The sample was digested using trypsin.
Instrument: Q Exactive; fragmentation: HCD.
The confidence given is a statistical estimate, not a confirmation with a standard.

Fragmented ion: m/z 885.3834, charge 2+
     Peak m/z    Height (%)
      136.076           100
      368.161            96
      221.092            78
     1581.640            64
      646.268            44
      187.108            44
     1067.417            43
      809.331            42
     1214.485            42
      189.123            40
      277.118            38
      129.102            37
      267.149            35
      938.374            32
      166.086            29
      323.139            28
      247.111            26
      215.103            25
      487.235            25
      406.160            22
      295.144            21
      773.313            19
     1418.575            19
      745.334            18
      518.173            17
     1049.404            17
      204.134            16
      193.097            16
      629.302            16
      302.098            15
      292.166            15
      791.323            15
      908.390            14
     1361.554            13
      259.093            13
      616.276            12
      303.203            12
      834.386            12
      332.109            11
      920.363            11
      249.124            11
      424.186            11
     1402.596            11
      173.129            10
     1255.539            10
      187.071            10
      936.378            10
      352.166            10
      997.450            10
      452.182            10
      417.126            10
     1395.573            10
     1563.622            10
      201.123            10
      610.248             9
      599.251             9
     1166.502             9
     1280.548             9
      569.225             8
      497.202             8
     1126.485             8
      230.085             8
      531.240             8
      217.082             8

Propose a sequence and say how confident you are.
YGFFEEYKTDDADVA
ID confidence: high, 99%
Other contenders: none close

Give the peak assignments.
136.076 = immonium Y, 189.123 = y2, 193.097 = a2, 221.092 = b2, 302.098 = internal DDA, 332.109 = internal TDD, 352.166 = internal GFF, 368.161 = b3, 406.160 = internal FEE, 417.126 = internal DDAD, 424.186 = internal FFE, 569.225 = internal FEEY, 773.313 = b6, 791.323 = b13^2+, 834.386 = y8, 936.378 = b7, 997.450 = y9, 1126.485 = y10, 1255.539 = y11, 1280.548 = b10, 1395.573 = b11, 1402.596 = y12, 1563.622 = b13-H2O, 1581.640 = b13

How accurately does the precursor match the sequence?
Theory gives m/z 885.3807; the error is then +3.1 ppm.

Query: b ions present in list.
b2, b3, b6, b7, b10, b11 and b13.

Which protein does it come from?
Pyruvate flavodoxin/ferredoxin oxidoreductase domain protein (Cthe_2392, A3DI15, Acetivibrio thermocellus), residues 251 to 265.